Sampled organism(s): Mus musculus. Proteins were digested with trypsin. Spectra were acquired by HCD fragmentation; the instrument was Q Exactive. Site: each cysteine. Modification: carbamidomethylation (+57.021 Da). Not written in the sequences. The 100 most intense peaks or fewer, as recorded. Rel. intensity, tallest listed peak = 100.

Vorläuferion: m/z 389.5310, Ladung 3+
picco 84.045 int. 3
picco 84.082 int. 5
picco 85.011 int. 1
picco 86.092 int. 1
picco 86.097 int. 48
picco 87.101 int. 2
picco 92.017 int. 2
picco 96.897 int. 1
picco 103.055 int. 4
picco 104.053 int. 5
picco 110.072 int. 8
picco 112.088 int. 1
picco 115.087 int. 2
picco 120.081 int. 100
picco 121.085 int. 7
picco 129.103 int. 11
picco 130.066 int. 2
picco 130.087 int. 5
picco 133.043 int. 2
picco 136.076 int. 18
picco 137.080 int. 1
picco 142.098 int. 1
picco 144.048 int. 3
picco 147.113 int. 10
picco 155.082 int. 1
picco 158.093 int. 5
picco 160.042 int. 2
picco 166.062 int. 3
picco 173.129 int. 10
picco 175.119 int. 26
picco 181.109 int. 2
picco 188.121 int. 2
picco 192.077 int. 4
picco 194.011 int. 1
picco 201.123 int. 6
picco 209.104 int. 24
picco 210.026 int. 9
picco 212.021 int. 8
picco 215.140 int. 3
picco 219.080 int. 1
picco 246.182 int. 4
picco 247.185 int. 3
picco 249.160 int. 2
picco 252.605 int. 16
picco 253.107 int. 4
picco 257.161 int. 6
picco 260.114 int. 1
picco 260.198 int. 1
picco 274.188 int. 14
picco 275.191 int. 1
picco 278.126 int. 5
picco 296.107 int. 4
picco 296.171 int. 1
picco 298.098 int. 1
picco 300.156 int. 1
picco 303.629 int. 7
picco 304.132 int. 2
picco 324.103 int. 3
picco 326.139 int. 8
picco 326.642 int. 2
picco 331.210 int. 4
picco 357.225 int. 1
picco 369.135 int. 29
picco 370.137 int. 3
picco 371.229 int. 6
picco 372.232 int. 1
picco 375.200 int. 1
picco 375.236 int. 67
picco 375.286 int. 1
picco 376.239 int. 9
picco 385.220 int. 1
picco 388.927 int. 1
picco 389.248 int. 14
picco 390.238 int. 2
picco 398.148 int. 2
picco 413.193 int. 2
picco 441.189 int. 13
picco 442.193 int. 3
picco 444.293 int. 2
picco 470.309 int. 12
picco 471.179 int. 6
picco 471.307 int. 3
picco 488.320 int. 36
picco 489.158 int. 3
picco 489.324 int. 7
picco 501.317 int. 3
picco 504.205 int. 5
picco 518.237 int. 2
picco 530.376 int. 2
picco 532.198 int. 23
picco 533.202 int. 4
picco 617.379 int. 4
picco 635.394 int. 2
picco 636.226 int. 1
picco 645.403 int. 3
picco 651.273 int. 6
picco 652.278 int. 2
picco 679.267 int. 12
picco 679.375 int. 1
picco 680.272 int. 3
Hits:
1. AHCYFLTVR: firm, 99%
Theoretical neutral mass: 1165.5702 Da
Mass error: +0.8 ppm
Matched intensity: 70%
Species: Mus musculus
Measured neutral mass: 1165.571 Da
Matched peaks: 175.12 -> y1+, 274.19 -> y2+, 375.24 -> y3+, 188.12 -> y3++, 488.32 -> y4+, 635.39 -> y5+, 209.10 -> b2+, 369.14 -> b3+, 532.20 -> b4+, 679.27 -> b5+, 158.09 -> y1-NH3+, 257.16 -> y2-NH3+, 357.23 -> y3-H2O+, 470.31 -> y4-H2O+, 617.38 -> y5-H2O+, 181.11 -> a2+, 504.21 -> a4+, 651.27 -> a5+, 173.13 -> TV-CO internal, 201.12 -> TV internal, 215.14 -> LT internal, 296.11 -> CY-CO internal, 298.10 -> HC internal, 324.10 -> CY internal, 86.10 -> immonium L/I, 110.07 -> immonium H, 112.09 -> immonium R-NH3, 120.08 -> immonium F, 133.04 -> immonium C(cam), 136.08 -> immonium Y, 87.10 -> immonium L/I 13C, 121.09 -> immonium F 13C, 137.08 -> immonium Y 13C, 275.19 -> y2+ 13C, 370.14 -> b3+ 13C, 376.24 -> y3+ 13C, 489.32 -> y4+ 13C, 533.20 -> b4+ 13C, 652.28 -> a5+ 13C, 680.27 -> b5+ 13C